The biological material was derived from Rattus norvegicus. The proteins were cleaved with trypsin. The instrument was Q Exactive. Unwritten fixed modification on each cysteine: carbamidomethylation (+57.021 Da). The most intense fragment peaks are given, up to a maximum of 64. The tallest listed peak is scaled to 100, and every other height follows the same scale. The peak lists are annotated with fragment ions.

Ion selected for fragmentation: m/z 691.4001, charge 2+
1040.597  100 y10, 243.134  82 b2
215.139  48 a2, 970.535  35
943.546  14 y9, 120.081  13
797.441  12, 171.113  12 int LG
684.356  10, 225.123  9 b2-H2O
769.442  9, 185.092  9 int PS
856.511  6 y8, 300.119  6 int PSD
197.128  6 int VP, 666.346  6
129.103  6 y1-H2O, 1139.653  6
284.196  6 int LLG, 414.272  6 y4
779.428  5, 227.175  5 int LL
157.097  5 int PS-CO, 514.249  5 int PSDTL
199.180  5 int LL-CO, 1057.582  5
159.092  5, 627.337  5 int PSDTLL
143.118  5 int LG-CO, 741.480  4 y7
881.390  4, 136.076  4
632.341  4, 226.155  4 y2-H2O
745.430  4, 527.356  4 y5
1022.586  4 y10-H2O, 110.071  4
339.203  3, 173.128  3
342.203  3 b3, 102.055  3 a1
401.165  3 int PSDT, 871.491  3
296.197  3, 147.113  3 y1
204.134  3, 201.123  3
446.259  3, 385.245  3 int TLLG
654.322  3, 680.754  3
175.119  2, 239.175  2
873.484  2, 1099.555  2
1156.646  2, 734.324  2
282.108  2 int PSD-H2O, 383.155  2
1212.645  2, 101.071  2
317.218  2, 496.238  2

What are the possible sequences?
ELVPSDTLLGLPK (99%)

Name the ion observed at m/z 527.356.
The m/z 527.356 peak is y5, meaning the last 5 residues (LGLPK), charge 1+.

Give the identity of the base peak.
m/z 1040.597, ion y10, the last 10 residues (PSDTLLGLPK), charge 1+.

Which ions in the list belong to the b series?
b2 and b3.